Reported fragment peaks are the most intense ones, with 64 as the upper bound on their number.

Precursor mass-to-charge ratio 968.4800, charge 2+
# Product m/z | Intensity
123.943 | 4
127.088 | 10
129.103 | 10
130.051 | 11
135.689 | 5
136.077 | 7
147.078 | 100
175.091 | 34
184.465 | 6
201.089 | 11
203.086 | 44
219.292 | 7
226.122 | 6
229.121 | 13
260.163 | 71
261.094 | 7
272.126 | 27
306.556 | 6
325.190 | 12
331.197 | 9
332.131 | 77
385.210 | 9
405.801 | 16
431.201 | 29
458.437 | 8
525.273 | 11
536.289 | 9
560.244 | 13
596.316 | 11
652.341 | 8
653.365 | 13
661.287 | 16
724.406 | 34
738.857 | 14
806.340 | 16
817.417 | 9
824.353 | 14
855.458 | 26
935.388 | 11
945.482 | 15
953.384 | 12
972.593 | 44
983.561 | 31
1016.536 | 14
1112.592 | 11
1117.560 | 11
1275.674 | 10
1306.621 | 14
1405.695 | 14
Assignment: AMEVETYEKPQVAEALQ (99%)
Modified residues: none
Neutral mass: 1934.945 Da
What each peak is: 147.078 -> y1, 332.131 -> b3, 260.163 -> y2, 203.086 -> b2, 175.091 -> a2, 983.561 -> y9, 431.201 -> b4, 272.126 -> internal AEA, 855.458 -> y8, 806.340 -> b7-H2O, 661.287 -> b6, 1405.695 -> b12, 738.857 -> b13^2+, 1306.621 -> b11, 824.353 -> b7, 229.121 -> internal EV, 560.244 -> b5, 325.190 -> internal PQV, 953.384 -> b8, 525.273 -> internal PQVAE, 130.051 -> y1-NH3, 1112.592 -> y10, 201.089 -> internal AE, 935.388 -> b8-H2O, 1275.674 -> y11, 331.197 -> y3, 385.210 -> internal AEAL, 261.094 -> internal ME, 136.077 -> immonium Y, 226.122 -> internal PQ

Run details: Biological source: Homo sapiens. Dissociation method: HCD.